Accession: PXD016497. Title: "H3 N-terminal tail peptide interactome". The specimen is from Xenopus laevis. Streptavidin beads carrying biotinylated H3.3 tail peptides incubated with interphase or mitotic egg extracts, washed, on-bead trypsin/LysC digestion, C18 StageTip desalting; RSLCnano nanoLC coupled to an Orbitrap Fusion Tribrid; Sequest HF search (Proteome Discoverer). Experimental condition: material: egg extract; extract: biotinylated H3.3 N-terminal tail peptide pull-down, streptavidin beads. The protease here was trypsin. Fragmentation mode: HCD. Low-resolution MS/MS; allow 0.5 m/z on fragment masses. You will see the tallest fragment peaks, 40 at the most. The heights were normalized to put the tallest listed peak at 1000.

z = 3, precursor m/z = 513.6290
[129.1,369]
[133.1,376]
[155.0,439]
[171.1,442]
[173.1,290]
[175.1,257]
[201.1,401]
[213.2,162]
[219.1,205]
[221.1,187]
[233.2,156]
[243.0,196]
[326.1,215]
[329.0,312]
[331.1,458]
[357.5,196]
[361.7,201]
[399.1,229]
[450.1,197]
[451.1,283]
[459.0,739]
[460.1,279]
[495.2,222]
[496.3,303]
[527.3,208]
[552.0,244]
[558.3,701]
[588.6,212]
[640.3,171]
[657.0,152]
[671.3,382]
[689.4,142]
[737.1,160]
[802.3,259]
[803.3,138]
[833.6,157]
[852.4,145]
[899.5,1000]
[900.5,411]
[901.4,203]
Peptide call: VVAEQIPMLVQGVR
Reliability: 98%
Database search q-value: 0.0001
Measured neutral mass: 1537.865 Da
Peak assignments: 175.1 = y1; 331.1 = y3; 459.0 = y4; 558.3 = y5; 671.3 = y6; 802.3 = y7; 899.5 = y8; 450.1 = y8++; 399.1 = b4; 527.3 = b5; 640.3 = b6; 171.1 = a2; 460.1 = y4 isotope; 803.3 = y7 isotope; 900.5 = y8 isotope